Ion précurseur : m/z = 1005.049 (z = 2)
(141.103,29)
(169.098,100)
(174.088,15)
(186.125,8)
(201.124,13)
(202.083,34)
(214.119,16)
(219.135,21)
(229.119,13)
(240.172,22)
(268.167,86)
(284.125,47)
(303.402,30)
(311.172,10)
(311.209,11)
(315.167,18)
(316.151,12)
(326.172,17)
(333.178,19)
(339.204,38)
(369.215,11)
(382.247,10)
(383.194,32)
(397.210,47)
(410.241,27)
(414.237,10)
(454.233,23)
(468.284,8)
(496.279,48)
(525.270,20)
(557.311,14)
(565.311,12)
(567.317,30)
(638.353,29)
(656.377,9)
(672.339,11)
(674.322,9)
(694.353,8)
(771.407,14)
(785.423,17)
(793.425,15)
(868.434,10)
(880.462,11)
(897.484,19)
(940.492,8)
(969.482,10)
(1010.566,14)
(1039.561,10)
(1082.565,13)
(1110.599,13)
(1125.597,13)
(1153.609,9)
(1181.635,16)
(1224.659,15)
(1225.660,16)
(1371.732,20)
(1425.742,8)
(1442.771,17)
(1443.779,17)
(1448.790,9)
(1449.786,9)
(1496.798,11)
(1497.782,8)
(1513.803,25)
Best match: IDPAVAAFVDIHNTLVNSL
Assignment confidence: 99%
Mods: none; Elemental formula: C91H145N23O28; Share of listed intensity explained: 58%; Measured neutral mass: 2008.083 Da; Cleavage: one end was not made by the enzyme
Peak labels:
268.167 int(PAV)
496.279 b(5)
284.125 int(DPA)
397.210 b(4)
339.204 int(PAVA)
383.194 int(DPAV)
567.317 b(6)
638.353 b(7)
410.241 int(PAVAA)
1513.803 y(14)
219.135 y(2)
1371.732 y(12)
897.484 y(8)
333.178 y(3)
315.167 y(3)-H2O
1443.779 y(13) M+1
326.172 b(3)
785.423 b(8)
1442.771 y(13)
1225.660 y(11) M+1
1224.659 y(11)
557.311 int(PAVAAF)
1010.566 y(9)
1125.597 y(10)
229.119 b(2)
201.124 a(2)
316.151 y(3)-NH3
880.462 y(8)-NH3
369.215 a(4)
414.237 y(4)-H2O
1425.742 y(13)-NH3
468.284 a(5)

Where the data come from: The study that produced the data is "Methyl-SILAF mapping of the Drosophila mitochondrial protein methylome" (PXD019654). Organism(s): Drosophila melanogaster. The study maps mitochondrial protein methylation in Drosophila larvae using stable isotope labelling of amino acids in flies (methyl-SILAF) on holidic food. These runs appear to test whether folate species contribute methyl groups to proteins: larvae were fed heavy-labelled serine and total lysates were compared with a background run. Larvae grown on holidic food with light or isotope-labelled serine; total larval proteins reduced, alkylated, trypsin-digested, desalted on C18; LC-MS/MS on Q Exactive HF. Enzyme: trypsin. Fragmented using HCD.